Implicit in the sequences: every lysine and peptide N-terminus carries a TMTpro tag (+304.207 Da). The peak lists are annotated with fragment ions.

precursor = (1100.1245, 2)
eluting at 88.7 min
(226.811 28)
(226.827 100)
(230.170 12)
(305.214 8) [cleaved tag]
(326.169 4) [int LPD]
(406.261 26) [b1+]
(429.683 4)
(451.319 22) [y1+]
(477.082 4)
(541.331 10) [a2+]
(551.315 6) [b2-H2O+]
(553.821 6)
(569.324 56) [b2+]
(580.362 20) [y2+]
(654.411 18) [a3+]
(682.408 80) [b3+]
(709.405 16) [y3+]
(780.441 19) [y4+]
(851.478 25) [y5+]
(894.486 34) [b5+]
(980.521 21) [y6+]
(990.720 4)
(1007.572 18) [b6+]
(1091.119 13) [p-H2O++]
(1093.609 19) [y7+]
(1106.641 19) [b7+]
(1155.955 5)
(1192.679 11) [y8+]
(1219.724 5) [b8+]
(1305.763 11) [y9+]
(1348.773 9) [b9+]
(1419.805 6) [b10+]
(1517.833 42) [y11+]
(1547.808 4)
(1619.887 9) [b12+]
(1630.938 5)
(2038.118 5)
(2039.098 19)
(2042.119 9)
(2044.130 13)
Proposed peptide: TYLPDIVIEAAEEK
How sure: near certain
Alternative assignments: -
Mods: only the fixed ones
Chemical formula: C88[13C]14H165N17[15N]4O31
Precursor error: +0.6 ppm
Share of listed intensity explained: 71%
Cleavages seen: 12 of 13
Protein: Putative pilus assembly transmembrane protein (PilQ, Q6MRH2)
Taxon: Bdellovibrio bacteriovorus

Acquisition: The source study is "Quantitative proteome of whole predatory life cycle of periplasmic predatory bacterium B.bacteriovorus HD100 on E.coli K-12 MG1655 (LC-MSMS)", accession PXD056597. Sample species: Bdellovibrio bacteriovorus HD100. Sample details: strain: HD100 and K-12 MG1655; material: cell pellet; genotype: wild type; medium: Ca/HEPES buffer. Enzymatic digestion was performed using trypsin. Acquired on Orbitrap Fusion Lumos.